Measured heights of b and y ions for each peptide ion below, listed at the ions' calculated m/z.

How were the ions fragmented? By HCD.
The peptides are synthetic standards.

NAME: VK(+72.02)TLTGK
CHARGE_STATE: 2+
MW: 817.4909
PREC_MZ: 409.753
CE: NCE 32
m/z (Th) | Height | label
--- | --- | ---
719.430 | 63 | y6
672.393 | 1 | b6
615.371 | 1 | b5
519.314 | 100 | y5
514.324 | 2 | b4
418.266 | 14 | y4
401.239 | 20 | b3
360.219 | 8 | y6^2
305.182 | 41 | y3
300.192 | 33 | b2
204.134 | 27 | y2
147.113 | 25 | y1
END

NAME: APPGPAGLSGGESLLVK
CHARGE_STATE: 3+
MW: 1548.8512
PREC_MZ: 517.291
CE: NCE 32
m/z (Th) | Height | label
--- | --- | ---
1191.600 | 2 | b14
1002.583 | 3 | y10
889.499 | 16 | y9
802.467 | 29 | y8
748.399 | 18 | b9
745.445 | 23 | y7
739.914 | 1 | y16^2
691.388 | 8 | y15^2
688.424 | 7 | y6
661.367 | 31 | b8
559.381 | 28 | y5
548.283 | 55 | b7
491.261 | 8 | b6
472.349 | 6 | y4
445.253 | 11 | y9^2
420.224 | 7 | b5
373.226 | 2 | y7^2
359.265 | 7 | y3
323.171 | 2 | b4
246.181 | 24 | y2
169.097 | 46 | b2
147.113 | 100 | y1
END

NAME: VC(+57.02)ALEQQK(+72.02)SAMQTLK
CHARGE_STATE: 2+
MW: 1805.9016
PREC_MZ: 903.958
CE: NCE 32
m/z (Th) | Height | label
--- | --- | ---
1547.810 | 49 | y13
1476.773 | 23 | y12
1363.689 | 100 | y11
1234.646 | 43 | y10
1106.587 | 23 | y9
978.529 | 66 | y8
829.387 | 38 | b7
778.413 | 93 | y7
738.890 | 5 | y12^2
691.381 | 31 | y6
682.348 | 2 | y11^2
620.344 | 31 | y5
617.827 | 6 | y10^2
489.303 | 42 | y4
444.228 | 5 | b4
361.245 | 50 | y3
331.143 | 53 | b3
260.197 | 45 | y2
260.106 | 6 | b2
147.113 | 71 | y1
END

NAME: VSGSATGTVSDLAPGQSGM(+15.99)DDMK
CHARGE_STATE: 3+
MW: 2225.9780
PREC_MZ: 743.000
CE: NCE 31
m/z (Th) | Height | label
--- | --- | ---
1152.466 | 6 | y11
1146.564 | 2 | b13
1081.429 | 47 | y10
1075.527 | 1 | b12
984.376 | 12 | y9
962.443 | 37 | b11
927.355 | 7 | y8
847.416 | 3 | b10
799.296 | 14 | y7
760.384 | 6 | b9
712.264 | 9 | y6
661.315 | 14 | b8
576.737 | 18 | y11^2
541.218 | 87 | y10^2
508.207 | 13 | y4
503.246 | 1 | b6
464.181 | 2 | y8^2
393.180 | 7 | y3
331.161 | 7 | b4
278.153 | 24 | y2
244.129 | 5 | b3
187.108 | 7 | b2
147.113 | 100 | y1
END

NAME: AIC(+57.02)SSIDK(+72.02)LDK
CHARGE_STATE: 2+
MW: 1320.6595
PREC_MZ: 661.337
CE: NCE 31
m/z (Th) | Height | label
--- | --- | ---
1060.534 | 1 | b9
977.515 | 82 | y8
890.483 | 100 | y7
803.451 | 34 | y6
690.367 | 49 | y5
575.340 | 32 | y4
519.223 | 12 | b5
489.261 | 2 | y8^2
474.229 | 6 | b8^2
432.191 | 3 | b4
402.229 | 1 | y6^2
375.224 | 21 | y3
262.140 | 55 | y2
185.128 | 55 | b2
147.113 | 35 | y1
END

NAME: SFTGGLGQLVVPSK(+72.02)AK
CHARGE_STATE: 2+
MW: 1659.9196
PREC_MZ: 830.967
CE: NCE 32
m/z (Th) | Height | label
--- | --- | ---
1426.826 | 4 | y14
1325.779 | 3 | y13
1268.757 | 4 | y12
1211.736 | 2 | y11
1098.652 | 22 | y10
1059.583 | 1 | b11
1041.630 | 5 | y9
960.515 | 5 | b10
913.572 | 12 | y8
861.446 | 4 | b9
800.488 | 24 | y7
748.362 | 3 | b8
701.419 | 29 | y6
663.393 | 1 | y13^2
634.882 | 1 | y12^2
620.304 | 3 | b7
602.351 | 100 | y5
563.282 | 3 | b6
505.298 | 7 | y4
450.198 | 4 | b5
418.266 | 7 | y3
393.177 | 4 | b4
336.155 | 4 | b3
235.108 | 14 | b2
218.150 | 4 | y2
147.113 | 10 | y1
END

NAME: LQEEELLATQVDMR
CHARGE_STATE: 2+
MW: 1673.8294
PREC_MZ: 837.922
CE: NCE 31
m/z (Th) | Height | label
--- | --- | ---
1433.694 | 8 | y12
1304.651 | 8 | y11
1175.609 | 6 | y10
1155.589 | 3 | b10
1046.566 | 20 | y9
933.482 | 42 | y8
855.446 | 10 | b7
820.398 | 100 | y7
749.361 | 19 | y6
742.362 | 21 | b6
648.313 | 3 | y5
629.278 | 15 | b5
520.255 | 13 | y4
500.235 | 14 | b4
421.186 | 5 | y3
371.193 | 9 | b3
306.159 | 21 | y2
242.150 | 34 | b2
175.119 | 61 | y1
END

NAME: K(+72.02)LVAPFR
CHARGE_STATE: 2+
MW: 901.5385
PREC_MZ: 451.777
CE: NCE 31
m/z (Th) | Height | label
--- | --- | ---
728.434 | 1 | b6
702.430 | 26 | y6
589.346 | 100 | y5
581.366 | 1 | b5
490.277 | 36 | y4
484.313 | 1 | b4
419.240 | 19 | y3
413.276 | 15 | b3
351.719 | 1 | y6^2
322.187 | 1 | y2
314.207 | 22 | b2
245.642 | 1 | y4^2
175.119 | 9 | y1
END

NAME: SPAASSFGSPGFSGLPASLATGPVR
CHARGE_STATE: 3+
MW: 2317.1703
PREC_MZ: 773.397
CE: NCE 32
m/z (Th) | Height | label
--- | --- | ---
1429.780 | 1 | y15
1237.548 | 7 | b14
1225.690 | 2 | y13
1138.658 | 5 | y12
1093.495 | 6 | b12
968.552 | 100 | y10
871.500 | 4 | y9
807.436 | 1 | y17^2
800.462 | 33 | y8
792.352 | 17 | b9
713.430 | 13 | y7
705.320 | 4 | b8
648.299 | 1 | b7
613.349 | 2 | y13^2
600.346 | 16 | y6
541.322 | 7 | y11^2
529.309 | 27 | y5
501.230 | 2 | b6
484.780 | 36 | y10^2
428.262 | 21 | y4
414.198 | 5 | b5
371.240 | 10 | y3
327.166 | 18 | b4
256.129 | 22 | b3
185.092 | 26 | b2
175.119 | 38 | y1
END

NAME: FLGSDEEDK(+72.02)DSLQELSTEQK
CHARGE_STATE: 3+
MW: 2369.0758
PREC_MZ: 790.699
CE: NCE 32
m/z (Th) | Height | label
--- | --- | ---
1592.765 | 5 | y13
1536.670 | 4 | b13
1477.738 | 3 | y12
1295.527 | 6 | b11
1277.622 | 3 | y11
1208.495 | 27 | b10
1162.595 | 16 | y10
1112.492 | 10 | b19^2
1093.468 | 20 | b9
1075.563 | 15 | y9
962.479 | 67 | y8
893.352 | 31 | b8
861.407 | 4 | y14^2
834.420 | 96 | y7
778.325 | 29 | b7
768.839 | 9 | b13^2
705.378 | 100 | y6
649.283 | 32 | b6
648.267 | 14 | b11^2
592.294 | 82 | y5
547.238 | 41 | b9^2
538.285 | 63 | y9^2
520.240 | 13 | b5
505.262 | 55 | y4
404.214 | 40 | y3
275.171 | 61 | y2
261.160 | 64 | b2
147.113 | 89 | y1
END

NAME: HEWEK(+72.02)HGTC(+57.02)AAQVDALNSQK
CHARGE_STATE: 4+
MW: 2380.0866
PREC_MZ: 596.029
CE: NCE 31
m/z (Th) | Height | label
--- | --- | ---
919.406 | 4 | b6
874.463 | 33 | y8
782.347 | 4 | b5
775.394 | 100 | y7
660.367 | 66 | y6
589.330 | 48 | y5
582.231 | 4 | b4
539.241 | 17 | b8^2
488.717 | 8 | b7^2
476.246 | 45 | y4
460.206 | 10 | b6^2
453.188 | 7 | b3
388.201 | 10 | y7^2
362.203 | 28 | y3
330.687 | 4 | y6^2
295.169 | 2 | y5^2
275.171 | 3 | y2
267.109 | 27 | b2
147.113 | 17 | y1
END

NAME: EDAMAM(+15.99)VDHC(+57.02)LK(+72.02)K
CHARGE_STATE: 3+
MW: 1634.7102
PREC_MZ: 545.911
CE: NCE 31
m/z (Th) | Height | label
--- | --- | ---
879.322 | 8 | b8
518.192 | 4 | b5
460.313 | 11 | y3
347.229 | 90 | y2
316.114 | 43 | b3
245.077 | 32 | b2
147.113 | 100 | y1
END

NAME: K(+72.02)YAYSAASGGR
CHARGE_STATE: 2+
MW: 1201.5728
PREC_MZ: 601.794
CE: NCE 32
m/z (Th) | Height | label
--- | --- | ---
1002.464 | 23 | y10
839.401 | 100 | y9
768.363 | 42 | y8
605.300 | 25 | y7
598.287 | 2 | b4
518.268 | 10 | y6
447.231 | 7 | y5
435.224 | 37 | b3
420.204 | 1 | y9^2
376.194 | 3 | y4
364.187 | 20 | b2
289.162 | 7 | y3
175.119 | 85 | y1
END

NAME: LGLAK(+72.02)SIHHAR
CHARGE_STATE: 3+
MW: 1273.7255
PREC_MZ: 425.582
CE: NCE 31
m/z (Th) | Height | label
--- | --- | ---
991.543 | 8 | y8
920.506 | 8 | y7
892.525 | 1 | b8
720.390 | 43 | y6
642.382 | 1 | b6
633.358 | 10 | y5
581.328 | 100 | y10^2
552.817 | 29 | y9^2
550.814 | 2 | b10^2
520.274 | 31 | y4
496.275 | 70 | y8^2
460.757 | 39 | y7^2
383.215 | 36 | y3
360.699 | 14 | y6^2
355.234 | 1 | b4
317.183 | 2 | y5^2
284.197 | 5 | b3
260.641 | 7 | y4^2
246.156 | 17 | y2
192.111 | 1 | y3^2
175.119 | 20 | y1
171.113 | 39 | b2
END